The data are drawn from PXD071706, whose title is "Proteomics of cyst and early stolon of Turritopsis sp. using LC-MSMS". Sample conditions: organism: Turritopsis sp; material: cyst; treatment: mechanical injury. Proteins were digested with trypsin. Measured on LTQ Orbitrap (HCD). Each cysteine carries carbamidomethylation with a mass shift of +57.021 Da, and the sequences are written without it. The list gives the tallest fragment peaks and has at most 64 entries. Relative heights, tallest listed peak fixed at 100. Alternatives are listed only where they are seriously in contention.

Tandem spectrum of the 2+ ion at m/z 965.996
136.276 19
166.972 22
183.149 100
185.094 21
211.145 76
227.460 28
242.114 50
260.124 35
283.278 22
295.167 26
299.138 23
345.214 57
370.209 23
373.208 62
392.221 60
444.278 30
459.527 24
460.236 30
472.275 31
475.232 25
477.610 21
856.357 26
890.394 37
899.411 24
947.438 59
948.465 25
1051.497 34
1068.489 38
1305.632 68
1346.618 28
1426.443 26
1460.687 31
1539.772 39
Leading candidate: TTGIVLDSGDGVSHTVPIY (90%)
Modified residues: none; Elemental formula: C85H135N21O30; Calculated mass: 1929.9684 Da; Intensity explained: 33%; Cleavages seen: 6 of 18; Measured neutral mass: 1929.977 Da
Fragment annotation:
m/z 185.094: b2-H2O
m/z 242.114: b3-H2O
m/z 260.124: b3
m/z 295.167: y2
m/z 345.214: a4
m/z 373.208: b4
m/z 392.221: y3
m/z 472.275: b5
m/z 1346.618: y13
m/z 1539.772: b16